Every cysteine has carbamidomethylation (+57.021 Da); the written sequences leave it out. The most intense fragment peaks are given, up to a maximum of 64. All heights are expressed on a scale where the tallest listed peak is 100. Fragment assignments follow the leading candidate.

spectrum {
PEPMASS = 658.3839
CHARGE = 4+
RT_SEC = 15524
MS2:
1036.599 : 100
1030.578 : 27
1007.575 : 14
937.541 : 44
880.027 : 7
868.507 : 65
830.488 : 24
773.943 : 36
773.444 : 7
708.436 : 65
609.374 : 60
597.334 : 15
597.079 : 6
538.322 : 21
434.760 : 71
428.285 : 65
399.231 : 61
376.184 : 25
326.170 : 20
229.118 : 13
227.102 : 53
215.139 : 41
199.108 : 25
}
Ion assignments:
428.285,y4
868.507,y8
434.760,y8^2
1036.599,y10 +PA
399.231,b4
609.374,b6 +PL
708.436,b7 +V
1007.575,b10 +LDA
199.108,internal PT
229.118,internal LD
376.184,internal IDF
538.322,internal PLVLD
Interpretation: NKGVPLVLDAVIDFLPAPTEIPAIK (0.90)
Chemical formula: C124H204N28O34; Calculated mass: 2629.5095 Da; Intensity explained: 68%; Bond coverage: 7 of 24; Protein match: Elongation factor G 1 (fusA, Q88QN8); Protein positions: 272-296; Taxon: Pseudomonas putida; Precursor neutral mass: 2629.506 Da; Residues whose order the peaks leave open: N1-V4, P5-L6, L8-A10, V11-L15, P16-A17, P18-I21, P22-K25

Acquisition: Taxonomy: Pseudomonas putida KT2440. Experimental condition: strain: PaW85 (KT2440 isogenic); material: whole cells; genotype: wild type; medium: M9 glucose + casamino acids; time: mid-log phase. Protease for the digest: trypsin. MS used: LTQ Orbitrap XL.